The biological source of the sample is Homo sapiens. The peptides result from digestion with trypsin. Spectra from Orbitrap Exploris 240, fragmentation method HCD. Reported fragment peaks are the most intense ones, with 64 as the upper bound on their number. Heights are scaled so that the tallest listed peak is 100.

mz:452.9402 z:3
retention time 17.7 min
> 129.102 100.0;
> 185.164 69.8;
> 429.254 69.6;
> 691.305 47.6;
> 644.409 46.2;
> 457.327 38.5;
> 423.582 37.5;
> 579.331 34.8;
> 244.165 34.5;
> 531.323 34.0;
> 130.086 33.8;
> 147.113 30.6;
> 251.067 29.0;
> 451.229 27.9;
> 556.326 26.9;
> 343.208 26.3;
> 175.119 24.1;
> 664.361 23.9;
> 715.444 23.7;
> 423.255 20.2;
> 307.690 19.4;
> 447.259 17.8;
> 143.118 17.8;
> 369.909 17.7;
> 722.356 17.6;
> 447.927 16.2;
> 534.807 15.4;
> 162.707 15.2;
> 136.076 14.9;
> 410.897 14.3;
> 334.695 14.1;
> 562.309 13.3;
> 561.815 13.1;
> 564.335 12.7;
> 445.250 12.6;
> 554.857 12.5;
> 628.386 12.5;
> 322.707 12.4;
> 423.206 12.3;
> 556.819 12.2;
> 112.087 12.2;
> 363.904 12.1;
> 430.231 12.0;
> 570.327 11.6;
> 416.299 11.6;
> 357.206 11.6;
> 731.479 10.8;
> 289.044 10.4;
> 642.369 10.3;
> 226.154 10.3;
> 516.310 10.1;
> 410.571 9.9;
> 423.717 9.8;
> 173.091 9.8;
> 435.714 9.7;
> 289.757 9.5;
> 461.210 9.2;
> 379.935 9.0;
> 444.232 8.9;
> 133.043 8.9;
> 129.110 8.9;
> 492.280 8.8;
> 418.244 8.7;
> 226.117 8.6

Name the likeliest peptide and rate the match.
TKRGQAALDRLK - 99%

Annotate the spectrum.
{"y1": 147.113, "y3": 416.299, "y4": 531.323, "y5": 644.409, "y5++": 322.707, "y6": 715.444, "y10++": 564.335, "y11++": 628.386, "b6": 642.369, "b7++": 357.206, "y1-H2O": 129.102, "y1-NH3": 130.086, "precursor-NH3+++": 447.259, "Imm-R-NH3": 112.087}

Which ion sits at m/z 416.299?
m/z 416.299 is labelled y3, which refers to the last 3 residues (RLK), charge 1+.